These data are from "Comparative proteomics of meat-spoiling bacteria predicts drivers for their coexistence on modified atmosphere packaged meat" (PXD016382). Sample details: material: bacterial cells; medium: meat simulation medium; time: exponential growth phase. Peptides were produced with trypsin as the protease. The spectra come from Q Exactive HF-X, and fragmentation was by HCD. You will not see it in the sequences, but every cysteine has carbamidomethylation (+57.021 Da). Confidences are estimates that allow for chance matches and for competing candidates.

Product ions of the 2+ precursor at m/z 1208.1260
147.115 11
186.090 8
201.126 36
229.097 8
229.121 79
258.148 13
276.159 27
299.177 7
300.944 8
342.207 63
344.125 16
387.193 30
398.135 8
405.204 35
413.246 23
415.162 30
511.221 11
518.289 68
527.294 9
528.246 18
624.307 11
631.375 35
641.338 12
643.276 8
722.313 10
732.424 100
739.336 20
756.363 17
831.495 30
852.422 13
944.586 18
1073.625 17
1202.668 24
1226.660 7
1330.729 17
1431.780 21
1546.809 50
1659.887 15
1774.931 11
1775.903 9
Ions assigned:
147.115	y1 +K
276.159	y2 +E
405.204	y3 +E
518.289	y4 +L
631.375	y5 +L
732.424	y6 +T
831.495	y7 +V
944.586	y8 +L
1073.625	y9 +E
1202.668	y10 +E
1330.729	y11 +Q
1431.780	y12 +T
1546.809	y13 +D
1659.887	y14 +I
1774.931	y15 +D
229.121	b2 +DL
342.207	b3 +I
413.246	b4 +A
527.294	b5 +N
641.338	b6 +N
756.363	b7 +D
258.148	y2-H2O
387.193	y3-H2O
624.307	b6-NH3
739.336	b7-NH3
852.422	b8-NH3
201.126	a2
186.090	AN internal
229.097	NN internal
299.177	IAN internal
344.125	NND internal
415.162	ANND internal
Rank 1: DLIANNDIDTQEELVTLLEEK (confidence 99%)
Modifications: none | Error: +12.8 ppm | Intensity explained: 92% | Organism: Brochothrix thermosphacta | Stretches of unproven order: D1-L2